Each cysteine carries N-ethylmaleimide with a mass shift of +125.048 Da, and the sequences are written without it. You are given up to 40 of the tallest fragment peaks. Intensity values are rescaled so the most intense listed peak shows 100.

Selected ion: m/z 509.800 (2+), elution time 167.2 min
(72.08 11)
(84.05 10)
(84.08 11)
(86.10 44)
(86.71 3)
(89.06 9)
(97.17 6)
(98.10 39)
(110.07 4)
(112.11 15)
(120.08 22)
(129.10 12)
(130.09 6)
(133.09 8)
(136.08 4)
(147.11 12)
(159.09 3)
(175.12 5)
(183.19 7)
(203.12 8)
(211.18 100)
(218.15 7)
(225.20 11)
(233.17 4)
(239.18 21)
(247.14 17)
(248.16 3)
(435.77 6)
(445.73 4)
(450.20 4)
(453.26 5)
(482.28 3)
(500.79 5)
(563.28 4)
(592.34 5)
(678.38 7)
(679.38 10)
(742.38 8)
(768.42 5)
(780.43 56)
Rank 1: [+26.0157]-LVTSFNLAK (medium)
Observed mass: 1017.585 Da
Peak annotations: 147.11 (y1 +K); 218.15 (y2 +A); 592.34 (y5 +FNL); 679.38 (y6 +S); 780.43 (y7 +T); 239.18 (b2 +[+26.0157]-LV); 129.10 (y1-H2O); 130.09 (y1-NH3); 112.11 (a1); 211.18 (a2); 500.79 (p-H2O^2); 450.20 (int(TSFN)); 72.08 (immonium V); 84.08 (immonium K-NH3); 86.10 (immonium L/I); 120.08 (immonium F)

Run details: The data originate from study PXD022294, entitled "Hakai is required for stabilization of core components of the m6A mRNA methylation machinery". The analysed material came from Drosophila melanogaster. The peptides come from proteins digested with trypsin. Fragmentation: HCD; instrument: Q Exactive Plus.